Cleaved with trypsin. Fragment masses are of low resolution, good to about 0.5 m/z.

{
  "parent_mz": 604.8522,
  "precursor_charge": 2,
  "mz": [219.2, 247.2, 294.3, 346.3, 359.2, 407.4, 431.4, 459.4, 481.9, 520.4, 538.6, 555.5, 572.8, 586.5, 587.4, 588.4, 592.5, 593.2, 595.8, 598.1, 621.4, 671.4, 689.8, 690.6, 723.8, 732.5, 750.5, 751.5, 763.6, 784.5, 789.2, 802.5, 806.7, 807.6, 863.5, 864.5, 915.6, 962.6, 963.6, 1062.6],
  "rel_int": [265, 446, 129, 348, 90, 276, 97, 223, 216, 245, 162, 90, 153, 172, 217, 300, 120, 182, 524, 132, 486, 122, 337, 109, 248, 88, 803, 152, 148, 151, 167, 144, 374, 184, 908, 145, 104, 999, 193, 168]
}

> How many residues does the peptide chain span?
Residue count: 10.

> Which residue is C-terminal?
Lysine, symbol K.

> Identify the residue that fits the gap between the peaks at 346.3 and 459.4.
The spacing of 113.1 matches leucine or isoleucine (L/I), whose residue mass is 113.1.

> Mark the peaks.
y2 294.3; y3 407.4; y4 520.4; y5 621.4; y6 750.5; y7 863.5; y8 962.6; y8(2+) 481.9; y9(2+) 555.5; b2 247.2; b3 346.3; b4 459.4; b5 588.4; b7 802.5; b8 915.6; b9 1062.6; y6-18 732.5; b6-18 671.4; b7-18 784.5; a2 219.2; a4 431.4; parent-18(2+) 595.8; y6 iso1 751.5; y7 iso1 864.5; y8 iso1 963.6

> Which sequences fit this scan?
1. VFVLETLLM[Oxidation]K (confidence 99%)

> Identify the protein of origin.
Galectin (lgals4, Q86G98), residues 15 to 24.

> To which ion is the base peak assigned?
m/z: 962.6 | Ion: y8 | Description: the last 8 residues (VLETLLMK), charge 1+